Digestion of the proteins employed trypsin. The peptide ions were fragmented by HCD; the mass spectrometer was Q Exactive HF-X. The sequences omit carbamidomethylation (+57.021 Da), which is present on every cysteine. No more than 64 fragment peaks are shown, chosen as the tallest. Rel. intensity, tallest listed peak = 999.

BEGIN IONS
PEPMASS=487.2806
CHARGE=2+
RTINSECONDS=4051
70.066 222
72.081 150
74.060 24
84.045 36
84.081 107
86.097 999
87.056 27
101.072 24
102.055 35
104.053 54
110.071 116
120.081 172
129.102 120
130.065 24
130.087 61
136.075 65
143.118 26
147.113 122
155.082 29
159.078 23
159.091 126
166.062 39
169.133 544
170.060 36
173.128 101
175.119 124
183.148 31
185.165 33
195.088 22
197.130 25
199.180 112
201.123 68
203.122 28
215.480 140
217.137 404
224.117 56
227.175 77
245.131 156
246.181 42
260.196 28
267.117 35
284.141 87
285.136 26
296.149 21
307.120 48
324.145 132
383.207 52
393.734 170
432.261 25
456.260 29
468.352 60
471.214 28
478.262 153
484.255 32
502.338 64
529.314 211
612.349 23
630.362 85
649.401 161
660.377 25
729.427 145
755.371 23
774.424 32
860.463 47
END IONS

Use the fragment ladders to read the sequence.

At charge 2+, a precursor m/z of 487.2806 gives a neutral mass of 972.547 Da.

y ladder, read from the C-terminal end, beginning with water plus a proton (19.018):
y1 147.113: +128.095 = K
y2 246.181: +99.068 = V
y3 432.261: +186.080 = W
y4 529.314: +97.053 = P
y5 630.362: +101.048 = T
y6 729.427: +99.065 = V
y7 860.463: +131.036 = M
The whole peptide (MH+) lies 113.09 above the last y ion, matching L/I

matched_peptide = LMVTPWVK; calculated_mass = 972.547 Da. The ladders do not distinguish L from I.

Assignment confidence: near certain, 99%
Peak annotations:
  147.113 y1
  246.181 y2
  432.261 y3
  529.314 y4
  630.362 y5
  729.427 y6
  860.463 y7
  245.131 b2
  129.102 y1-H2O
  130.087 y1-NH3
  612.349 y5-H2O
  217.137 a2
  173.128 int VT-CO
  201.123 int VT
  284.141 int PW
  383.207 int PWV
  484.255 int VTPW
  70.066 imm. P
  72.081 imm. V
  74.060 imm. T
  84.081 imm. K-NH3
  86.097 imm. L/I
  104.053 imm. M
  159.091 imm. W